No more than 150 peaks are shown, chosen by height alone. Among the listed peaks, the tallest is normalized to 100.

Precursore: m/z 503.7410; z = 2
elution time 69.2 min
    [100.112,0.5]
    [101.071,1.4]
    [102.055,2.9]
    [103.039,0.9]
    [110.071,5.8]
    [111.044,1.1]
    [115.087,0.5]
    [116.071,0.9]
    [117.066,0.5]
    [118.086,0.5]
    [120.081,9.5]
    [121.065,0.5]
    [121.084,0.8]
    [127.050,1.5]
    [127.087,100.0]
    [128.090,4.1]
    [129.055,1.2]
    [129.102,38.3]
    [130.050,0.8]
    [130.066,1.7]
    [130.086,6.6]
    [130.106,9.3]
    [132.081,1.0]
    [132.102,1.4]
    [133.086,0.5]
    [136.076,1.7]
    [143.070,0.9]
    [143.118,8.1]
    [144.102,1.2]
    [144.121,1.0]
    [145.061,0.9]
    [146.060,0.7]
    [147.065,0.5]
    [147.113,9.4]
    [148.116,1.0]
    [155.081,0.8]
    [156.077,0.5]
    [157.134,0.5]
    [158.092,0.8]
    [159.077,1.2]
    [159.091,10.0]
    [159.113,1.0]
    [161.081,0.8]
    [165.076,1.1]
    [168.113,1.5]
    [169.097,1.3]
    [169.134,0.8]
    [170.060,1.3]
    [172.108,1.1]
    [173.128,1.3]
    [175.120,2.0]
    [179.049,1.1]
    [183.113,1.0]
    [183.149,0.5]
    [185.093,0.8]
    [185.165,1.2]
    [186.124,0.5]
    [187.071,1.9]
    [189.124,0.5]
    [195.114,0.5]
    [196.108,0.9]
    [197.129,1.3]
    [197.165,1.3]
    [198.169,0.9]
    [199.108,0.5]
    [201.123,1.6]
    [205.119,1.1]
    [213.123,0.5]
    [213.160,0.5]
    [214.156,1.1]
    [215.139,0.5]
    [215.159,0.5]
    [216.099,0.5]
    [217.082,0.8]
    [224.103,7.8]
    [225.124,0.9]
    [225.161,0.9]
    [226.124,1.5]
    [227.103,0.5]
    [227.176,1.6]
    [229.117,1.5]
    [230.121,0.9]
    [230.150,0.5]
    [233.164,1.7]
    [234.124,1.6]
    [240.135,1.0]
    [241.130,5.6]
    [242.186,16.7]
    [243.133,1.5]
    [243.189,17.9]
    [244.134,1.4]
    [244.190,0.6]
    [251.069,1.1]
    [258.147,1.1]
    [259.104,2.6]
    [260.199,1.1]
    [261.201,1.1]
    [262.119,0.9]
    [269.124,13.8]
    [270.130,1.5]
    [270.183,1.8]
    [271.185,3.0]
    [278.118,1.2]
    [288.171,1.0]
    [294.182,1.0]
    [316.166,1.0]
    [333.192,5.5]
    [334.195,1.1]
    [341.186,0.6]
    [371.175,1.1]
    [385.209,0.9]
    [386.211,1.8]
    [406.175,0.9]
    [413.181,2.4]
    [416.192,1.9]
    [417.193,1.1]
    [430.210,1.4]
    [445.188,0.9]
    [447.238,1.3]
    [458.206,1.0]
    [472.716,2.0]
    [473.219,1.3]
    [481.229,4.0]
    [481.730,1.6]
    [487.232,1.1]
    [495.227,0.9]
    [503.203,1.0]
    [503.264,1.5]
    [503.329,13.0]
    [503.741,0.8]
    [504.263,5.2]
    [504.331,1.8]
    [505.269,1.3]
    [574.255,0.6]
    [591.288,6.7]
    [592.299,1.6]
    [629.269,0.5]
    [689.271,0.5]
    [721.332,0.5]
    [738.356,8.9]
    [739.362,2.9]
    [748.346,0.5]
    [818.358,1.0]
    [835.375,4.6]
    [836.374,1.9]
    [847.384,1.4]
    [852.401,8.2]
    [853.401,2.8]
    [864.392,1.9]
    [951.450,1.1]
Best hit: (cam)-PNFSGNWK
Reliability: fairly confident
Chemical formula: C46H63N13O13
Calculated mass: 1005.4668 Da
Mass error: +0.6 ppm
Cleavages seen: 6 of 7
Observed mass: 1005.467 Da
Order not fixed by the main ion series: S4-G5
Annotation: 117.07 = int. SG-CO; 120.08 = immonium F; 121.08 = immonium F isotope; 127.05 = int. SG-H2O; 127.09 = a(1); 128.09 = a(1) isotope; 129.10 = y(1)-H2O; 130.09 = y(1)-NH3; 145.06 = int. SG; 147.11 = y(1); 148.12 = y(1) isotope; 155.08 = b(1); 159.09 = immonium W; 234.12 = int. NF-CO; 241.13 = a(2); 259.10 = int. SGN; 262.12 = int. NF; 269.12 = b(2); 270.13 = b(2) isotope; 316.17 = y(2)-NH3; 333.19 = y(2); 334.20 = y(2) isotope; 406.18 = int. NFSG; 416.19 = b(3); 417.19 = b(3) isotope; 430.21 = y(3)-NH3; 447.24 = y(3); 487.23 = y(4)-NH3; 495.23 = p-NH3++; 503.74 = p++; 591.29 = y(5); 721.33 = y(6)-NH3; 738.36 = y(6); 739.36 = y(6) isotope; 835.38 = y(7)-NH3; 836.37 = y(7)-NH3 isotope; 852.40 = y(7); 853.40 = y(7) isotope

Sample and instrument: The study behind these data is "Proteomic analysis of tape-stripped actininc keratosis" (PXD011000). Organism: Homo sapiens. Sample details: material: skin stratum corneum (tape strip); clinical group: actinic keratosis lesion. Proteolysis was carried out with trypsin. Mass spectrometer: Q Exactive. Fragmentation method: HCD.